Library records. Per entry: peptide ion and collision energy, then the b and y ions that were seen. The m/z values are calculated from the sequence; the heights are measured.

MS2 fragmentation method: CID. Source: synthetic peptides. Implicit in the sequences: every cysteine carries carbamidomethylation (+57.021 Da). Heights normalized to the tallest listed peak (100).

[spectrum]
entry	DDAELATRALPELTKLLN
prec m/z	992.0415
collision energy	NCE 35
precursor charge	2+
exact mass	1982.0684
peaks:
487.324 | 3.0 "y4"
588.372 | 3.0 "y5"
684.914 | 2.0 "y12 2+"
698.359 | 1.0 "b13 2+"
701.456 | 2.0 "y6"
748.883 | 2.0 "b14 2+"
776.975 | 2.0 "y14 2+"
812.931 | 2.0 "b15 2+"
869.473 | 41.0 "b16 2+"
872.411 | 4.0 "b8"
877.015 | 14.0 "y16 2+"
926.015 | 33.0 "b17 2+"
927.551 | 22.0 "y8"
934.528 | 9.0 "y17 2+"
943.448 | 7.0 "b9"
1040.635 | 2.0 "y9"
1056.532 | 100.0 "b10"
1153.585 | 1.0 "b11"
1282.627 | 10.0 "b12"
1368.821 | 1.0 "y12"
1395.711 | 16.0 "b13"
1496.759 | 12.0 "b14"
1624.854 | 3.0 "b15"

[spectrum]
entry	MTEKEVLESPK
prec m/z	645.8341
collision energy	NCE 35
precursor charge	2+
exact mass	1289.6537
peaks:
233.095 | 6.1 "b2"
244.166 | 30.3 "y2"
331.198 | 63.6 "y3"
359.676 | 3.0 "b6 2+"
362.138 | 6.1 "b3"
460.240 | 18.2 "y4"
465.269 | 18.2 "y8 2+"
490.233 | 9.1 "b4"
529.790 | 30.3 "y9 2+"
572.781 | 6.1 "b10 2+"
573.324 | 48.5 "y5"
580.314 | 69.7 "y10 2+"
619.276 | 30.3 "b5"
672.393 | 51.5 "y6"
718.344 | 27.3 "b6"
801.435 | 100.0 "y7"
831.428 | 21.2 "b7"
929.530 | 51.5 "y8"
960.471 | 54.5 "b8"
1047.503 | 33.3 "b9"
1058.573 | 36.4 "y9"
1144.555 | 6.1 "b10"
1159.620 | 12.1 "y10"

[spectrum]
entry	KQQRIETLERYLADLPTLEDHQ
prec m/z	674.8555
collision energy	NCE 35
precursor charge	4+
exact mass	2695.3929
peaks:
284.135 | 2.0 "y2"
392.227 | 1.0 "b6 2+"
399.162 | 3.0 "y3"
420.198 | 21.0 "y7 2+"
476.740 | 2.0 "y8 2+"
528.205 | 7.0 "y4"
543.974 | 2.0 "b13 3+"
582.316 | 63.0 "b14 3+"
604.976 | 2.0 "y15 3+"
620.011 | 16.0 "b15 3+"
626.314 | 2.0 "y11 2+"
638.658 | 21.0 "y16 3+"
641.289 | 12.0 "y5"
652.362 | 8.0 "b16 3+"
654.405 | 2.0 "b5"
681.672 | 2.0 "y17 3+"
686.044 | 5.0 "b17 3+"
723.397 | 2.0 "b11 2+"
742.337 | 13.0 "y6"
766.753 | 5.0 "b19 3+"
771.401 | 2.0 "y19 3+"
779.939 | 2.0 "b12 2+"
805.096 | 8.0 "b20 3+"
814.087 | 7.0 "y20 3+"
815.457 | 6.0 "b13 2+"
839.389 | 20.0 "y7"
850.418 | 28.0 "y14 2+"
856.773 | 28.0 "y21 3+"
872.971 | 60.0 "b14 2+"
929.513 | 100.0 "b15 2+"
952.473 | 5.0 "y8"
957.484 | 2.0 "y16 2+"
1028.563 | 6.0 "b17 2+"

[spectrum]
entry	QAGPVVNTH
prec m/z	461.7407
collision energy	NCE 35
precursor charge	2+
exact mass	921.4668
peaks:
156.077 | 1.0 "y1"
200.103 | 1.0 "b2"
257.124 | 2.0 "y2"
333.682 | 3.0 "y6 2+"
362.193 | 5.0 "y7 2+"
371.167 | 15.0 "y3"
453.246 | 100.0 "b5"
470.236 | 14.0 "y4"
569.304 | 1.0 "y5"
666.357 | 2.0 "y6"
723.378 | 4.0 "y7"

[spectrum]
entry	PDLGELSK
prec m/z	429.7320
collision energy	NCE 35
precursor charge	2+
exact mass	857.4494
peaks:
147.113 | 6.0 "y1"
213.087 | 56.0 "b2"
234.145 | 10.0 "y2"
323.692 | 2.0 "y6 2+"
326.171 | 16.0 "b3"
347.229 | 18.0 "y3"
381.206 | 2.0 "y7 2+"
383.193 | 4.0 "b4"
476.271 | 7.0 "y4"
512.235 | 9.0 "b5"
533.293 | 58.0 "y5"
625.319 | 5.0 "b6"
646.377 | 100.0 "y6"
712.351 | 5.0 "b7"
761.404 | 60.0 "y7"